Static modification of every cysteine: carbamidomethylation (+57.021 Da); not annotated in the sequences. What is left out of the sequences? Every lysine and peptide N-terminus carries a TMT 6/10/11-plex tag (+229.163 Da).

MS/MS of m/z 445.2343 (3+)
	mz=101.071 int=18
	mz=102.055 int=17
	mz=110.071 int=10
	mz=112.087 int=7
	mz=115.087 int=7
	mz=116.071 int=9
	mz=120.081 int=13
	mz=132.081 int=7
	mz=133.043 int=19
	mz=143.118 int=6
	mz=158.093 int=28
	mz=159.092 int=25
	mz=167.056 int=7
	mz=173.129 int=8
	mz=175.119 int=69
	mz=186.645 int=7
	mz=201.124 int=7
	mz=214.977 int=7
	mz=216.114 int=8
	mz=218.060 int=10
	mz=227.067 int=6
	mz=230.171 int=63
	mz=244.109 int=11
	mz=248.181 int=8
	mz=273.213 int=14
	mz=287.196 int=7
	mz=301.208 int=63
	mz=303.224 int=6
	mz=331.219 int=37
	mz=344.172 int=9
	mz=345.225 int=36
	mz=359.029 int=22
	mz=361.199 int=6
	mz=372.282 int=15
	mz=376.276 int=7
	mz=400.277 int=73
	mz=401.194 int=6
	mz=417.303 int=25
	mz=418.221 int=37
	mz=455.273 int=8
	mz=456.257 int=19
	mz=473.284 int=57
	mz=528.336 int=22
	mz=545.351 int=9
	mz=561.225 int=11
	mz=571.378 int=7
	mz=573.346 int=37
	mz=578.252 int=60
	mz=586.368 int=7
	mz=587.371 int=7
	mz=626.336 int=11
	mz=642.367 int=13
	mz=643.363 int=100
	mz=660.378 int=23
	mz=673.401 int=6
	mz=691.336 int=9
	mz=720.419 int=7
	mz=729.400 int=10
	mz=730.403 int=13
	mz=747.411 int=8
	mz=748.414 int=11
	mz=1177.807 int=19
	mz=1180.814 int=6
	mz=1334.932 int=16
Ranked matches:
* AVQDLCGWR, probability 0.99
Calculated mass: 1332.6811 Da
Error: -0.1 ppm
Share of listed intensity explained: 56%
Order taken from the database: none
Identified fragments:
	mz=101.071 int=18 <imm(Q)>
	mz=102.055 int=17 <unassigned>
	mz=110.071 int=10 <unassigned>
	mz=112.087 int=7 <imm(R-NH3)>
	mz=115.087 int=7 <unassigned>
	mz=116.071 int=9 <unassigned>
	mz=120.081 int=13 <unassigned>
	mz=132.081 int=7 <unassigned>
	mz=133.043 int=19 <imm(C(cam))>
	mz=143.118 int=6 <unassigned>
	mz=158.093 int=28 <y1-NH3>
	mz=159.092 int=25 <imm(W)>
	mz=167.056 int=7 <unassigned>
	mz=173.129 int=8 <unassigned>
	mz=175.119 int=69 <y1>
	mz=186.645 int=7 <unassigned>
	mz=201.124 int=7 <unassigned>
	mz=214.977 int=7 <unassigned>
	mz=216.114 int=8 <int GW-CO>
	mz=218.060 int=10 <int CG>
	mz=227.067 int=6 <unassigned>
	mz=230.171 int=63 <whole tag>
	mz=244.109 int=11 <int GW>
	mz=248.181 int=8 <unassigned>
	mz=273.213 int=14 <a1>
	mz=287.196 int=7 <unassigned>
	mz=301.208 int=63 <b1>
	mz=303.224 int=6 <unassigned>
	mz=331.219 int=37 <unassigned>
	mz=344.172 int=9 <y2-NH3>
	mz=345.225 int=36 <unassigned>
	mz=359.029 int=22 <unassigned>
	mz=361.199 int=6 <y2>
	mz=372.282 int=15 <a2>
	mz=376.276 int=7 <unassigned>
	mz=400.277 int=73 <b2>
	mz=401.194 int=6 <y3-NH3>
	mz=417.303 int=25 <unassigned>
	mz=418.221 int=37 <y3>
	mz=455.273 int=8 <unassigned>
	mz=456.257 int=19 <unassigned>
	mz=473.284 int=57 <unassigned>
	mz=528.336 int=22 <b3>
	mz=545.351 int=9 <unassigned>
	mz=561.225 int=11 <y4-NH3>
	mz=571.378 int=7 <unassigned>
	mz=573.346 int=37 <unassigned>
	mz=578.252 int=60 <y4>
	mz=586.368 int=7 <unassigned>
	mz=587.371 int=7 <unassigned>
	mz=626.336 int=11 <b4-NH3>
	mz=642.367 int=13 <unassigned>
	mz=643.363 int=100 <b4>
	mz=660.378 int=23 <unassigned>
	mz=673.401 int=6 <unassigned>
	mz=691.336 int=9 <y5>
	mz=720.419 int=7 <unassigned>
	mz=729.400 int=10 <unassigned>
	mz=730.403 int=13 <unassigned>
	mz=747.411 int=8 <unassigned>
	mz=748.414 int=11 <unassigned>
	mz=1177.807 int=19 <unassigned>
	mz=1180.814 int=6 <unassigned>
	mz=1334.932 int=16 <unassigned>

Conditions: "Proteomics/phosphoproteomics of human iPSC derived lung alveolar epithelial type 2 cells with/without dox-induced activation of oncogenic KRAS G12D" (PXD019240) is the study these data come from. Species: Homo sapiens. Sample conditions: strain: iPSC line with NKX2-1 GFP and SFTPC tdTomato reporters; material: iPSC-derived alveolar epithelial type 2 cells; genotype: doxycycline-inducible KRAS G12D in AAVS1; extract: whole proteome; tmt mix: doxycycline vs vehicle. Proteins were subjected to digestion with trypsin. The mass spectrometer was Q Exactive HF-X. The software merged each recognised isotope cluster into one peak at charge 1.